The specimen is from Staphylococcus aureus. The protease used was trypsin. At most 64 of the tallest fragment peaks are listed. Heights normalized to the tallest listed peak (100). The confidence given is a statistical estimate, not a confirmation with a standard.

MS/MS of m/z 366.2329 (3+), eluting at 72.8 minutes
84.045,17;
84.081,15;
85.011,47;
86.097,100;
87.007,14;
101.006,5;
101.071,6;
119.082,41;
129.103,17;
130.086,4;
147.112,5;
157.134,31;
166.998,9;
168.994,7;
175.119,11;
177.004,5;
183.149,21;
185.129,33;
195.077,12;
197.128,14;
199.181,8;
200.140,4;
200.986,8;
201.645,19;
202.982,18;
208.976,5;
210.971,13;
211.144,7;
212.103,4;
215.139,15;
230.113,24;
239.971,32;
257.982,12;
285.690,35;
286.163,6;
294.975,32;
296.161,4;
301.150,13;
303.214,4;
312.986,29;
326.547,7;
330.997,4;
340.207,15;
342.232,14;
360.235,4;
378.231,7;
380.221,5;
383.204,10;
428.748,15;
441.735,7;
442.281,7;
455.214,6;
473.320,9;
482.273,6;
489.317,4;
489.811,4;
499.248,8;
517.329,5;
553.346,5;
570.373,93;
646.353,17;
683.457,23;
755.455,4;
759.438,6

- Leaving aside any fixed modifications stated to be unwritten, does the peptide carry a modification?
  Negative.

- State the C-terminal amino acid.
  Lysine, i.e. K.

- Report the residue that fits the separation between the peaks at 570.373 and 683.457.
  Taking the difference yields 113.084, in agreement with leucine or isoleucine (L/I), residue mass 113.084.

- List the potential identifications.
  1. TQAILPLRGK (confidence 99%)

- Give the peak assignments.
  84.045 imm Q-NH3 | 84.081 imm K-NH3 | 86.097 imm L/I | 101.071 imm Q | 129.103 y1-H2O | 130.086 y1-NH3 | 147.112 y1 | 212.103 b2-H2O | 230.113 b2 | 285.690 y5²⁺ | 301.150 b3 | 342.232 y6²⁺ | 360.235 y3 | 473.320 y4 | 489.811 y9-NH3²⁺ | 553.346 y5-NH3 | 570.373 y5 | 683.457 y6